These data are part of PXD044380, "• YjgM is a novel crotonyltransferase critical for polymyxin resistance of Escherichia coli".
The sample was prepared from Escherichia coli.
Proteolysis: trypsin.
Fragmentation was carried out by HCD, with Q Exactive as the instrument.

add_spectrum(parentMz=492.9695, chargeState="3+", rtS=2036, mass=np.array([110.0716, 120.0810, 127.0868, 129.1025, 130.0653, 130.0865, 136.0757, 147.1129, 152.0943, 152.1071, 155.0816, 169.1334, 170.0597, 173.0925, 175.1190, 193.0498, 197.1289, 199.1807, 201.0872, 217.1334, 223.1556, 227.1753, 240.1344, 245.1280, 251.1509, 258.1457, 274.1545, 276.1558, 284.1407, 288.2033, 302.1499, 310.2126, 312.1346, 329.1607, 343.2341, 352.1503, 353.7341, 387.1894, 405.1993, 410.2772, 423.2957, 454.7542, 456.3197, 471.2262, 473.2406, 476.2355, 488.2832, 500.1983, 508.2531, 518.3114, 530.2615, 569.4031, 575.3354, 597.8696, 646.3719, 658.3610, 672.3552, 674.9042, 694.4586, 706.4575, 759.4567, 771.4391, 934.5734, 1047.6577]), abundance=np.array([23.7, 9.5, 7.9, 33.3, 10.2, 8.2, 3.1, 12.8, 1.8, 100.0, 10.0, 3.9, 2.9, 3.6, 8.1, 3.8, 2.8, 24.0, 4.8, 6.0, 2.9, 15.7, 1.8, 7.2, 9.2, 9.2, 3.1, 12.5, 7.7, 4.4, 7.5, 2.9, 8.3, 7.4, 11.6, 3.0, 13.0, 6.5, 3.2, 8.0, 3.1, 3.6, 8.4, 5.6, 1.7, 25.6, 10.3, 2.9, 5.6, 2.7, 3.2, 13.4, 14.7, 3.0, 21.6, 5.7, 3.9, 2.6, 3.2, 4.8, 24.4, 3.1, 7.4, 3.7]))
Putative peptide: KGPFIDLHLLK(cr)K (confident, 99%)
PTMs: crotonylation on K11
Elemental formula: C72H117N17O16
Error: +0.2 ppm
Matched intensity: 31%
Backbone bonds with an ion: 10 of 11
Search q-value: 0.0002
Residues the ladder does not order: G2-P3
Labelled peaks:
| m/z | ion |
|---|---|
| 110.0716 | Imm-H |
| 120.0810 | Imm-F |
| 129.1025 | y1-H2O |
| 130.0865 | y1-NH3 |
| 147.1129 | y1 |
| 302.1499 | internal GPF |
| 343.2341 | y2 |
| 353.7341 | y5++ |
| 410.2772 | y6++ |
| 423.2957 | internal LLK(cr) |
| 454.7542 | b8++ |
| 456.3197 | y3 |
| 473.2406 | internal PFID |
| 569.4031 | y4 |
| 597.8696 | y9++ |
| 658.3610 | b6 |
| 674.9042 | y11++ |
| 706.4575 | y5 |
| 771.4391 | b7 |
| 934.5734 | y7 |
| 1047.6577 | y8 |
Probable second peptide in the scan: LLLAGVMLR, charge 2, m/z 493.32; its peaks: y1 175.1190, b2 227.1753, y2 288.2033, y4 518.3114, y5 575.3354, y6 646.3719, y7 759.4567